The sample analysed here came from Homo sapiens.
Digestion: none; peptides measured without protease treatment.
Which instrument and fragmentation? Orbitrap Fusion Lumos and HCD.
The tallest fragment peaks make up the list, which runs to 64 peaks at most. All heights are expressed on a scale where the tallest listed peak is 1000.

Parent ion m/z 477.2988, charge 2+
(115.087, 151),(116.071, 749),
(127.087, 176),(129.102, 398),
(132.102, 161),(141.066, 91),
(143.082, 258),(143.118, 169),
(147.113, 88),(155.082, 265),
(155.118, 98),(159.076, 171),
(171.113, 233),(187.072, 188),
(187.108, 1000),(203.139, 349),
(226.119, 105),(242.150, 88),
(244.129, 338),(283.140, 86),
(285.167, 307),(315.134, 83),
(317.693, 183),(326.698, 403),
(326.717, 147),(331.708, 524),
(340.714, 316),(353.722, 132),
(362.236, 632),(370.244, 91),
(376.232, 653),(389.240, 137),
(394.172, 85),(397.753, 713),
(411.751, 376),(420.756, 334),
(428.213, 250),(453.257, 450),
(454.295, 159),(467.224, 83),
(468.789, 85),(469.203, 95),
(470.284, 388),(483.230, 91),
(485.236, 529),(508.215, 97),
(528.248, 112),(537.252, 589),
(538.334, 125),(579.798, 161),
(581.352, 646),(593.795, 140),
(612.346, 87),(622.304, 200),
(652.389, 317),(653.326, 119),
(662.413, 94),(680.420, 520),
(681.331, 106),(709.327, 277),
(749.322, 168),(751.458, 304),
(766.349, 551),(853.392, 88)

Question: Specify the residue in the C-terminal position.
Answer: Leucine or isoleucine (L/I)

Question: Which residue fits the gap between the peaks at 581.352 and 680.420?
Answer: gap=99.068; residue=valine (V); residue mass=99.068

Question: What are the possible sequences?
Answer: RQPAKVAAL
How sure: 99%

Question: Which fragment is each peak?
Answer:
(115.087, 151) [none],(116.071, 749) [none],
(127.087, 176) [none],(129.102, 398) [none],
(132.102, 161) [y1],(141.066, 91) [none],
(143.082, 258) [none],(143.118, 169) [none],
(147.113, 88) [none],(155.082, 265) [none],
(155.118, 98) [none],(159.076, 171) [none],
(171.113, 233) [none],(187.072, 188) [none],
(187.108, 1000) [none],(203.139, 349) [y2],
(226.119, 105) [none],(242.150, 88) [internal VAA],
(244.129, 338) [none],(283.140, 86) [none],
(285.167, 307) [b2],(315.134, 83) [none],
(317.693, 183) [none],(326.698, 403) [none],
(326.717, 147) [none],(331.708, 524) [b6-H2O^2+],
(340.714, 316) [b6^2+],(353.722, 132) [none],
(362.236, 632) [none],(370.244, 91) [internal AKVA],
(376.232, 653) [b7^2+],(389.240, 137) [none],
(394.172, 85) [none],(397.753, 713) [none],
(411.751, 376) [b8^2+],(420.756, 334) [none],
(428.213, 250) [none],(453.257, 450) [b4],
(454.295, 159) [none],(467.224, 83) [none],
(468.789, 85) [precursor-NH3^2+],(469.203, 95) [none],
(470.284, 388) [none],(483.230, 91) [none],
(485.236, 529) [none],(508.215, 97) [none],
(528.248, 112) [none],(537.252, 589) [none],
(538.334, 125) [internal PAKVAA],(579.798, 161) [none],
(581.352, 646) [b5],(593.795, 140) [none],
(612.346, 87) [none],(622.304, 200) [none],
(652.389, 317) [none],(653.326, 119) [none],
(662.413, 94) [b6-H2O],(680.420, 520) [b6],
(681.331, 106) [none],(709.327, 277) [none],
(749.322, 168) [none],(751.458, 304) [b7],
(766.349, 551) [none],(853.392, 88) [none]

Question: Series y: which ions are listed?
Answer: y1 and y2.